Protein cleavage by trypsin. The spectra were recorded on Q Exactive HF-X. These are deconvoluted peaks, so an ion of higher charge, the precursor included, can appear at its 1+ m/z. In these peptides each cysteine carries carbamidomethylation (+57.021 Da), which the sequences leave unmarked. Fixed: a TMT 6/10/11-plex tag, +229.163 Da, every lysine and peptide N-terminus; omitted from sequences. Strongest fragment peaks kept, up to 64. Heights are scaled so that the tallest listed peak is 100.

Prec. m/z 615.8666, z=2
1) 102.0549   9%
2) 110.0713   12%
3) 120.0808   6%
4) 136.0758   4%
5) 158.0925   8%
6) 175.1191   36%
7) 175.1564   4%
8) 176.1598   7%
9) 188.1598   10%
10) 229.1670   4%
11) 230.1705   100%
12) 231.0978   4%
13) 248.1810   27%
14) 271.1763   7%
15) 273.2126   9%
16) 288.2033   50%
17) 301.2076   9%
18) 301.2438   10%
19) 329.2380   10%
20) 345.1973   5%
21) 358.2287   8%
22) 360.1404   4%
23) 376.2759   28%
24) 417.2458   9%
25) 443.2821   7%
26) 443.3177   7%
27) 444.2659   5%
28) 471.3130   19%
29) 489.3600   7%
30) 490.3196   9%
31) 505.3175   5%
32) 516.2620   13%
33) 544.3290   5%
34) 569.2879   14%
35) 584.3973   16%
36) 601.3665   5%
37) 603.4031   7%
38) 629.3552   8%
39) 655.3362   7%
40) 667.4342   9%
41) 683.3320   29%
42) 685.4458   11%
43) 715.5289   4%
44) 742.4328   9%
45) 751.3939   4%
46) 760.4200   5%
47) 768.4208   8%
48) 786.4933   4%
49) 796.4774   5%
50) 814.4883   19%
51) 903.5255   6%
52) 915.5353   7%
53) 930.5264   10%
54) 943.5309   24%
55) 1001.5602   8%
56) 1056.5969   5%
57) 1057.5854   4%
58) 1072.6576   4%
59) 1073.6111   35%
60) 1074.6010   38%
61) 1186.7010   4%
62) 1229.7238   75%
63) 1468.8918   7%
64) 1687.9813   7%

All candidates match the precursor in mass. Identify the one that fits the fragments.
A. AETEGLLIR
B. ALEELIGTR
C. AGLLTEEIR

C (AGLLTEEIR). Matched b and y ions per candidate: 6 for A, 4 for B and 12 for C.

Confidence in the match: 0.99
Matched peaks: 175.12 y(1), 288.20 y(2), 417.25 y(3), 760.42 y(6), 930.53 y(8), 301.21 b(1), 358.23 b(2), 471.31 b(3), 584.40 b(4), 685.45 b(5), 814.49 b(6), 943.53 b(7), 158.09 y(1)-NH3, 271.18 y(2)-NH3, 667.43 b(5)-H2O, 796.48 b(6)-H2O, 273.21 a(1), 443.32 a(3), 786.49 a(6), 915.54 a(7), 360.14 int TEE, 102.05 immonium E, 230.17 intact tag